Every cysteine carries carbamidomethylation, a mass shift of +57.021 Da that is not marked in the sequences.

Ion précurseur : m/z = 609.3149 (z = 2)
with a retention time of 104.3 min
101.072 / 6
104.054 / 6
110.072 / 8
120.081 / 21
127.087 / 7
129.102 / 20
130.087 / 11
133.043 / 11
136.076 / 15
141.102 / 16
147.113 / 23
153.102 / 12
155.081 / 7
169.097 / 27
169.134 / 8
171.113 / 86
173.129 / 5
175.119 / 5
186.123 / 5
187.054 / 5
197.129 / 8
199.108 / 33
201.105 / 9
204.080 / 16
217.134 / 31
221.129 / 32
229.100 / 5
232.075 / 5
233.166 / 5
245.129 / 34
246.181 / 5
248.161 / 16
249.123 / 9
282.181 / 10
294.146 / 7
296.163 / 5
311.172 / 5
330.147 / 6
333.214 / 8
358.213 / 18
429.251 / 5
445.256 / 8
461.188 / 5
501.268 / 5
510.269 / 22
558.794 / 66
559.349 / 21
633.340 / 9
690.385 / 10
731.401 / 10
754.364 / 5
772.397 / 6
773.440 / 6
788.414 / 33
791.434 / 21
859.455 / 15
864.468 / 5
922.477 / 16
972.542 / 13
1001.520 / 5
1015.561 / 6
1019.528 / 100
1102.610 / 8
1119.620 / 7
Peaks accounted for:
M immonium 104.05
y1-H2O 129.10
y1-NH3 130.09
y1 147.11
a2 171.11
b2 199.11
internal-PM-CO 201.11
internal-PM 229.10
y2 248.16
b3 296.16
internal-PMT 330.15
internal-PMTM 461.19
y9^2+ 510.27
y10^2+ 558.79
y5 559.35
y6 690.39
y7 791.43
y8 922.48
y9-H2O 1001.52
y9 1019.53
Top candidate: TPPMTMPTITK (prob. 99%)
Molecular formula: C53H92N12O16S2; Mass error: -3.5 ppm; Explained intensity: 50%; Cleavages seen: 8 of 10; Order not shown by the fragments: P7-I9

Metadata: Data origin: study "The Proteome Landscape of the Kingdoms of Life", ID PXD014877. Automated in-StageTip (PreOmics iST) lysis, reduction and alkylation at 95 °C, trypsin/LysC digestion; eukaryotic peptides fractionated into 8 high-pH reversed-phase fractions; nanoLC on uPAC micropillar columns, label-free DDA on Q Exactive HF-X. Sample conditions: organism: Gallus gallus; fraction: high-pH fraction 7. The sample was digested using trypsin. Note that fragmentation was by HCD.